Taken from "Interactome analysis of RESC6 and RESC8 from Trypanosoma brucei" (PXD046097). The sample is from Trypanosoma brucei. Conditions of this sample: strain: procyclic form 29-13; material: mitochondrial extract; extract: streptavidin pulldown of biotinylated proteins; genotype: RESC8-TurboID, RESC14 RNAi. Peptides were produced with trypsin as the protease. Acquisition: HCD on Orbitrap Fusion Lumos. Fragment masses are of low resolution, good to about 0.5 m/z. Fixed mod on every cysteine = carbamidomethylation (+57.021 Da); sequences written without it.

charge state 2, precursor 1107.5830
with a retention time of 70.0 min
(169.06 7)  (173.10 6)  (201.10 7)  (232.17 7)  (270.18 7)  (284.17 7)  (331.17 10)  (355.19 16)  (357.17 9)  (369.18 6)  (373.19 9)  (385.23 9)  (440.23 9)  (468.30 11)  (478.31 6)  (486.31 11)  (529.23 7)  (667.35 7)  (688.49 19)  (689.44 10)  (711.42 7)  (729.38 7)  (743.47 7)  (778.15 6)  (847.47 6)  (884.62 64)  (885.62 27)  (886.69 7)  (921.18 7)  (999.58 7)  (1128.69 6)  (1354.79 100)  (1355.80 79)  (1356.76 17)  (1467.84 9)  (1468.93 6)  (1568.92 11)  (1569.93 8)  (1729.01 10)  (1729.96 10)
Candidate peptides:
  TVTALCTIPEEDPVPLFVGR (very strong)
Chemical formula: C99H160N24O31S; Calculated mass: 2213.1402 Da; Mass error: +5.1 ppm; Share of listed intensity explained: 80%; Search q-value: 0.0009; Species: Trypanosoma brucei; Neutral mass: 2213.151 Da
Labelled peaks:
| m/z | ion |
|---|---|
| 173.10 | a2 |
| 201.10 | b2 |
| 232.17 | y2 |
| 284.17 | b3-H2O |
| 331.17 | y3 |
| 355.19 | b4-H2O |
| 373.19 | b4 |
| 468.30 | b5-H2O |
| 478.31 | y4 |
| 486.31 | b5 |
| 688.49 | y6 |
| 689.44 | y6 isotope |
| 729.38 | b7-H2O |
| 884.62 | y8 |
| 885.62 | y8 isotope |
| 999.58 | y9 |
| 1128.69 | y10 |
| 1354.79 | y12 |
| 1355.80 | y12 isotope |
| 1467.84 | y13 |
| 1468.93 | y13 isotope |
| 1568.92 | y14 |
| 1569.93 | y14 isotope |
| 1729.01 | y15 |
| 1729.96 | y15 isotope |